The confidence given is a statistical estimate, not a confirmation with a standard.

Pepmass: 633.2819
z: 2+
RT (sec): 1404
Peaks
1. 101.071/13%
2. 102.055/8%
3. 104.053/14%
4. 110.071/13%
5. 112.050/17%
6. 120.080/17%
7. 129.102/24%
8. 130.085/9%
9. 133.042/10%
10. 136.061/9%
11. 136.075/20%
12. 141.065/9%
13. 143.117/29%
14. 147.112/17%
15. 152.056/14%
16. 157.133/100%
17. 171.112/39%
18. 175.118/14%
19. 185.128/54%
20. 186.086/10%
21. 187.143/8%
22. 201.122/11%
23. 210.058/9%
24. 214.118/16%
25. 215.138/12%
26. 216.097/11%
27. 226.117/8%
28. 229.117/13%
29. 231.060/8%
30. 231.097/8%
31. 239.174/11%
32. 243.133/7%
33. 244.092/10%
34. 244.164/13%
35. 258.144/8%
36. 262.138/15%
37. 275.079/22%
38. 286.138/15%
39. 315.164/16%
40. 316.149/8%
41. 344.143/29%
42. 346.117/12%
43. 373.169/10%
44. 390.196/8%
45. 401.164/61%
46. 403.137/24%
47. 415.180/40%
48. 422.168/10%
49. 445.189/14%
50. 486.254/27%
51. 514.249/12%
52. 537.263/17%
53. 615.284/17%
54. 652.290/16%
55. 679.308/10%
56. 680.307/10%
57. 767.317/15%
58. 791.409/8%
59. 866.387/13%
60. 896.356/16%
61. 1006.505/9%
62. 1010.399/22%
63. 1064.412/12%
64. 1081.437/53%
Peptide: AIANEDDFQDK
P(correct): 99%
Could also be: nothing close
Elemental formula: C53H80N14O22 | Precursor error: -6.2 ppm | Explained intensity: 38% | Bond coverage: 9 of 10 | Source protein: Protein disulfide-isomerase (LOC116301764, A0A6P8IJX6) | Location: 448-458 | Observed mass: 1264.549 Da | Specificity: one end was not made by the enzyme | Order taken from the database: A1-I2
Ions assigned: 147.112 [y1], 262.138 [y2], 390.196 [y3], 537.263 [y4], 652.290 [y5], 767.317 [y6], 896.356 [y7], 1010.399 [y8], 1081.437 [y9], 185.128 [b2], 129.102 [y1-18], 130.085 [y1-17], 373.169 [y3-17], 1064.412 [y9-17], 157.133 [a2], 101.071 [immonium Q], 102.055 [immonium E], 120.080 [immonium F]

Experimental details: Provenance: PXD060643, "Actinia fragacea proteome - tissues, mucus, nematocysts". Source species: Actinia fragacea. Experimental condition: extract: SDT buffer protein extract, trypsin digest. The digesting enzyme was trypsin. The peptide ions were fragmented by HCD; the mass spectrometer was Q Exactive HF.